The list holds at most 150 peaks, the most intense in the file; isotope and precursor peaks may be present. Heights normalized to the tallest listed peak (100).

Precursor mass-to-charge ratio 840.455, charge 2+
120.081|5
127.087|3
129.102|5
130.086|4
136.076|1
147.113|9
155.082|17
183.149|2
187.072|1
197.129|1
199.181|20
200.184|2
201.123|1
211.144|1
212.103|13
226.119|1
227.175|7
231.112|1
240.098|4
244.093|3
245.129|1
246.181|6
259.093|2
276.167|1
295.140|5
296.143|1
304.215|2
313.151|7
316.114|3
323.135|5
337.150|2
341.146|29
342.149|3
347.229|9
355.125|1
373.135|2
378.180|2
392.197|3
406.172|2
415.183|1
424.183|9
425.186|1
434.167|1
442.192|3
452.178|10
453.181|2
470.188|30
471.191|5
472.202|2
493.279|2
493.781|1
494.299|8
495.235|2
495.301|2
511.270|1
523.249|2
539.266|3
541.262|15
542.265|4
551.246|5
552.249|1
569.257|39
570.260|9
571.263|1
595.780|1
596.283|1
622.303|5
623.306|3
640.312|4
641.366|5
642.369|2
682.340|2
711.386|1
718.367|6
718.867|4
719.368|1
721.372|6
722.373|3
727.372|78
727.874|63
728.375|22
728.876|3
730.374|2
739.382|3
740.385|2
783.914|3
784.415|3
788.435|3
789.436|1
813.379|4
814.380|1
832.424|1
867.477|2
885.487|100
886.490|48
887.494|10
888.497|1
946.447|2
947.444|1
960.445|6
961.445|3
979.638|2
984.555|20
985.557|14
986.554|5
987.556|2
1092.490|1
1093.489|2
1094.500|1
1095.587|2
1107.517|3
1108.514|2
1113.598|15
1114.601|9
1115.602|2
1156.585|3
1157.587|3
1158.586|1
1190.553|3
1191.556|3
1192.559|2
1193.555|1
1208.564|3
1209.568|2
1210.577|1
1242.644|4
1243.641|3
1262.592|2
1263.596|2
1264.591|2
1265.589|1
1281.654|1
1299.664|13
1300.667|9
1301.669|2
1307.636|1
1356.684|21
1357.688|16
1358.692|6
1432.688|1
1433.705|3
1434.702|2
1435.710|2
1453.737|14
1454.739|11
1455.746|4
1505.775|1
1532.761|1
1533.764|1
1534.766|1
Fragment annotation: 147.113: y1 +K, 246.181: y2 +V, 347.229: y3 +T, 494.299: y4 +F, 641.366: y5 +F, 788.435: y6 +F, 885.487: y7 +P, 984.555: y8 +V, 1113.598: y9 +E, 1242.644: y10 +E, 1299.664: y11 +G, 1356.684: y12 +G, 1453.737: y13 +P, 727.372: y13²⁺, 783.914: y14²⁺ +L, 227.175: b2 +LL, 129.102: y1-H2O, 130.086: y1-NH3, 867.477: y7-H2O, 1095.587: y9-H2O, 1281.654: y11-H2O, 718.367: y13-H2O²⁺, 199.181: a2, 127.087: int PG-CO, 155.082: int PG, 183.149: int LP-CO, 187.072: int GE, 197.129: int VP, 201.123: int TV, 211.144: int LP, 212.103: int PGG, 244.093: int GGE, 245.129: int PF, 259.093: int EE, 316.114: int GEE, 341.146: int PGGE, 373.135: int GGEE, 392.197: int PFF, 415.183: int GEEV, 470.188: int PGGEE, 539.266: int PFFF, 569.257: int PGGEEV, 640.312: int PFFFT, 739.382: int PFFFTV, 120.081: imm. F, 200.184: a2 13C, 342.149: int PGGE 13C, 471.191: int PGGEE 13C, 495.301: y4 13C, 570.260: int PGGEEV 13C, 571.263: int PGGEEV 13C2, 642.369: y5 13C, 718.867: y13-H2O²⁺ 13C, 719.368: y13-H2O²⁺ 13C2, 727.874: y13²⁺ 13C, 728.375: y13²⁺ 13C2, 728.876: y13²⁺ 13C3, 740.385: int PFFFTV 13C, 784.415: y14²⁺ 13C, 789.436: y6 13C, 886.490: y7 13C, 887.494: y7 13C2, 888.497: y7 13C3, 985.557: y8 13C, 986.554: y8 13C2, 987.556: y8 13C3, 1114.601: y9 13C, 1115.602: y9 13C2, 1243.641: y10 13C, 1300.667: y11 13C, 1301.669: y11 13C2, 1357.688: y12 13C, 1358.692: y12 13C2, 1454.739: y13 13C, 1455.746: y13 13C2
Interpretation: LLPGGEEVPFFFTVK [very strong, 99%]
PTMs: none; Molecular formula: C83H122N16O21; Calculated monoisotopic mass: 1678.8970 Da; Share of listed intensity explained: 80%; Cleavages seen: 14 of 14; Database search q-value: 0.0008; Protein match: Photosystem II extrinsic protein O (psbO, P10549); Stretches of unproven order: none

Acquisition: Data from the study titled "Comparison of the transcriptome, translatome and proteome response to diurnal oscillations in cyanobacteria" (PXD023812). Organism of origin: Synechocystis sp. PCC 6803 substr. GT-I. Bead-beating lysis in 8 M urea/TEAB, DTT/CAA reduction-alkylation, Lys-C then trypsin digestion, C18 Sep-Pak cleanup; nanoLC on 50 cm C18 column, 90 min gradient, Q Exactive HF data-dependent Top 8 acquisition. Sample details: strain: PCC 6803 substrain GT-I; material: cells; medium: BG-11; setting: turbidostat photobioreactor, artificial day-night light regime, 7% CO2. Protein digestion was performed with trypsin. Mass spectrometer: Q Exactive HF. Fragmentation method: HCD.